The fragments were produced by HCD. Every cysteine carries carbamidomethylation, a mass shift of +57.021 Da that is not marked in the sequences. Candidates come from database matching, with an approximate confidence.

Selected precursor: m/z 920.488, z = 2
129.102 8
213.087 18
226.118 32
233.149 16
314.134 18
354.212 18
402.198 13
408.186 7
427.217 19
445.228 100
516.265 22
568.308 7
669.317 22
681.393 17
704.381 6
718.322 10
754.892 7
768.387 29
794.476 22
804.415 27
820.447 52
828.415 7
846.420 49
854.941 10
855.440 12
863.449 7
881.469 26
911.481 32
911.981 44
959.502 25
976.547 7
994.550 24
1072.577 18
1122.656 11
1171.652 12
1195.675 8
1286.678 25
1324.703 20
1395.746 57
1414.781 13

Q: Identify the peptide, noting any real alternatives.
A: [Acetyl]-GTPQKDVIIKSDAPDTL
ID confidence: 99%

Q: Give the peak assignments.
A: [(233.149, "y2+"), (445.228, "y4+"), (516.265, "y5+"), (718.322, "y7+"), (846.420, "y8+"), (959.502, "y9+"), (1072.577, "y10+"), (1171.652, "y11+"), (1286.678, "y12+"), (1414.781, "y13+"), (820.447, "y15++"), (669.317, "b6+"), (768.387, "b7+"), (881.469, "b8+"), (994.550, "b9+"), (1122.656, "b10+"), (1324.703, "b12+"), (1395.746, "b13+"), (804.415, "b15++"), (854.941, "b16++"), (427.217, "y4-H2O+"), (828.415, "y8-H2O+"), (408.186, "b4-H2O+"), (863.449, "b8-H2O+"), (976.547, "b9-H2O+"), (911.481, "p-H2O++"), (911.981, "p-NH3++"), (213.087, "internal PD"), (226.118, "internal PQ"), (314.134, "internal PDT"), (354.212, "internal PQK"), (402.198, "internal KSDA"), (568.308, "internal PQKDV"), (681.393, "internal PQKDVI"), (855.440, "b16++ isotope")]

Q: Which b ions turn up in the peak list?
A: b6, b7, b8, b9, b10, b12, b13, b15 and b16.

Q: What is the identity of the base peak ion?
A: The peak at m/z 445.228 is y4+: the last 4 residues (PDTL), charge 1+.

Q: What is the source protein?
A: Geranylgeranyl transferase type-2 subunit beta (RABGGTB, P53611), residues 2 to 18.

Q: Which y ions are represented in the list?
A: y2, y4, y5, y7, y8, y9, y10, y11, y12, y13 and y15.